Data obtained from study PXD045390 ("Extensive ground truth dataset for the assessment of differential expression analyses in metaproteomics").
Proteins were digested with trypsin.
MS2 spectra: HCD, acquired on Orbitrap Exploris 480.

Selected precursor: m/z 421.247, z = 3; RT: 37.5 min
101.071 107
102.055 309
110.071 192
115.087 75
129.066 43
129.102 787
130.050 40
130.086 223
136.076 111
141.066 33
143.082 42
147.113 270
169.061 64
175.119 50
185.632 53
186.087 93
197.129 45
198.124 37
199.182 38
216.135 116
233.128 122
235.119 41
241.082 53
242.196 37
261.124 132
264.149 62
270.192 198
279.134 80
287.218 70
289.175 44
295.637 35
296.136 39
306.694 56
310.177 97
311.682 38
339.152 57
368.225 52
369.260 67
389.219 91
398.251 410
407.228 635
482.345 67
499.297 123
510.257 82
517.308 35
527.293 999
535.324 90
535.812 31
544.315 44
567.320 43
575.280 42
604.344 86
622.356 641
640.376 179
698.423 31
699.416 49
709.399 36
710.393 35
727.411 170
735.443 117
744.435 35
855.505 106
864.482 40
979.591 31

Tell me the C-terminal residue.
Lysine, K.

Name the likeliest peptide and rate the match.
RLQEISKPYK (0.99)

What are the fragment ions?
101.071 immonium Q, 102.055 immonium E, 129.102 y1-H2O, 130.086 y1-NH3, 136.076 immonium Y, 147.113 y1, 198.124 internal SK-H2O, 216.135 internal SK, 233.128 internal PY-CO, 242.196 a2, 261.124 internal PY, 264.149 b4^2, 270.192 b2, 310.177 y2, 311.682 y5^2, 368.225 y6^2, 389.219 y3-H2O, 398.251 b3, 407.228 y3, 499.297 a4, 527.293 b4, 535.324 y4, 544.315 y9-H2O^2, 604.344 y5-H2O, 622.356 y5, 640.376 b5, 699.416 a6, 709.399 b6-H2O, 727.411 b6, 735.443 y6, 855.505 b7, 864.482 y7

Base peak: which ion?
Identity of m/z 527.293: b4 - the first 4 residues (RLQE), charge 1+.

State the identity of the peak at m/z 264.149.
The ion at m/z 264.149 is b4^2, corresponding to the first 4 residues (RLQE), charge 2+.